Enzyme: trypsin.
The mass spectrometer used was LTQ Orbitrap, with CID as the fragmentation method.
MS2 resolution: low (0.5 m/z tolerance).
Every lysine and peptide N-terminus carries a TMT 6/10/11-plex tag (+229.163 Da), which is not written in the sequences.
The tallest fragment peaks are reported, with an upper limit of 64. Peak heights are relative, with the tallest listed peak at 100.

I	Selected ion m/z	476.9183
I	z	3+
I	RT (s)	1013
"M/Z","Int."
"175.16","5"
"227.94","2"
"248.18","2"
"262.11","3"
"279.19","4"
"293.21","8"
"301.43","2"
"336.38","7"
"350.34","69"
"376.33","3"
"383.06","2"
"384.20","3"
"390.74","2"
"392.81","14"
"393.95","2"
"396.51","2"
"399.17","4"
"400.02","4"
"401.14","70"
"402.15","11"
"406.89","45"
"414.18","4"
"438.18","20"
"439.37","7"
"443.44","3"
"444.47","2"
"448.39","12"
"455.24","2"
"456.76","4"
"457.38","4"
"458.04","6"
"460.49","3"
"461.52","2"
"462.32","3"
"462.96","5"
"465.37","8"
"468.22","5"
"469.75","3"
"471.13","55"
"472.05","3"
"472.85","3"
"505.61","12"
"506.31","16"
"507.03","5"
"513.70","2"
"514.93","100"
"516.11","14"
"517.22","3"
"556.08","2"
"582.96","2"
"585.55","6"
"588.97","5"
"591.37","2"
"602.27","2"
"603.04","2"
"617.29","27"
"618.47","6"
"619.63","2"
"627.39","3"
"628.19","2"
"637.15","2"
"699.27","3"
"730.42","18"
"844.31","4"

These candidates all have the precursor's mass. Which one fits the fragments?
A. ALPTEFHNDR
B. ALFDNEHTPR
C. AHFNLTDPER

It's C: AHFNLTDPER.

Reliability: 0.99
Peak labels:
514.93  b7 2+
401.14  y3
350.34  b4 2+
471.13  precursor-H2O 3+
406.89  b5 2+
617.29  y5
438.18  b2
730.42  y6
448.39  b6-H2O 2+
402.15  y3 M+1
439.37  b2 M+1
618.47  y5 M+1
175.16  y1
844.31  y7
457.38  b6 2+
699.27  b4